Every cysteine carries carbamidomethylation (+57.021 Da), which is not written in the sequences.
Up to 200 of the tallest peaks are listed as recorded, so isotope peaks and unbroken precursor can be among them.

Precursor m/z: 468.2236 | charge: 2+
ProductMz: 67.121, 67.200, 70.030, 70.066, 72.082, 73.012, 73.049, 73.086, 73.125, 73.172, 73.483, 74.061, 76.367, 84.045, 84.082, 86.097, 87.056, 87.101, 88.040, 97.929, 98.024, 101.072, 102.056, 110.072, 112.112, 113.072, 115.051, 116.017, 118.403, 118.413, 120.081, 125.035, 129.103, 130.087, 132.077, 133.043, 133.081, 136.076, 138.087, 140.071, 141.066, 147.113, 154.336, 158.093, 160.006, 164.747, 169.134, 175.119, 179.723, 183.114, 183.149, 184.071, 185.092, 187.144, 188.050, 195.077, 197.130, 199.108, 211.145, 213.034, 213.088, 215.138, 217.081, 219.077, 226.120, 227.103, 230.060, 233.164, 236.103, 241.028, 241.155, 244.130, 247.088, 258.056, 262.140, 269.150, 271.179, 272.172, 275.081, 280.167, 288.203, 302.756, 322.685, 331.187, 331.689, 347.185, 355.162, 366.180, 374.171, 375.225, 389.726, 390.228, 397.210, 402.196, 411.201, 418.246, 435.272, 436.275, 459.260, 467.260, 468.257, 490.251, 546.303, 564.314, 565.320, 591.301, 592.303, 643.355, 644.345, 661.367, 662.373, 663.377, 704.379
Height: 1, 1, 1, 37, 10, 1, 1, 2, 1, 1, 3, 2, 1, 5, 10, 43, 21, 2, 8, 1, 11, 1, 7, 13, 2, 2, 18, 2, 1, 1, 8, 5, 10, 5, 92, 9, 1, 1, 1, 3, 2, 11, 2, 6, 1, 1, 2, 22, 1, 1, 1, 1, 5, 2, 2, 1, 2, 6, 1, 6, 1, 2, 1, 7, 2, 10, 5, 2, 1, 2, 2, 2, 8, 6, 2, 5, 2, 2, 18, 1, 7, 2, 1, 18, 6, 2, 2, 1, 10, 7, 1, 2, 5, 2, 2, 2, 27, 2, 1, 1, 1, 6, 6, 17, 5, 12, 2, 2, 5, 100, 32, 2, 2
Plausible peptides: {"NCPEFIR": "99%"}
Mods: only the fixed ones | Molecular formula: C40H62N12O12S | Precursor error: -0.5 ppm | From protein: Ryanodine receptor (RyR, Q24498) | Protein positions: 3187-3193 | Taxon: Drosophila melanogaster | Measured neutral mass: 934.433 Da | Order not fixed by the main ion series: none
Annotated peaks:
| m/z | ion |
|---|---|
| 70.07 | imm. P |
| 84.05 | imm. E-H2O |
| 86.10 | imm. L/I |
| 87.06 | a1 |
| 87.10 | imm. L/I+i |
| 102.06 | imm. E |
| 120.08 | imm. F |
| 133.04 | imm. C(cam) |
| 158.09 | y1-NH3 |
| 175.12 | y1 |
| 199.11 | int. PE-CO |
| 227.10 | int. PE |
| 247.09 | a2 |
| 258.06 | b2-NH3 |
| 271.18 | y2-NH3 |
| 275.08 | b2 |
| 288.20 | y2 |
| 331.19 | y5²⁺ |
| 331.69 | y5²⁺+i |
| 374.17 | int. PEF |
| 402.20 | y6-H2O²⁺ |
| 411.20 | y6²⁺ |
| 418.25 | y3-NH3 |
| 435.27 | y3 |
| 436.28 | y3+i |
| 546.30 | y4-H2O |
| 564.31 | y4 |
| 565.32 | y4+i |
| 643.36 | y5-H2O |
| 644.35 | y5-NH3 |
| 661.37 | y5 |
| 662.37 | y5+i |
| 663.38 | y5+2i |

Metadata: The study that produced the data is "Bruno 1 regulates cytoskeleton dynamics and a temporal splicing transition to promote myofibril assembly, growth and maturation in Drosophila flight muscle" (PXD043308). Taxonomy: Drosophila melanogaster. Dissected flight muscle (30 flies per sample) processed with iST kit (trypsin); peptides separated on 25 cm C18 nanoLC column, 100 min gradient; Q Exactive HF, data-dependent top-10 acquisition, label-free. The enzyme used for digestion was trypsin. These are HCD spectra acquired on Q Exactive HF.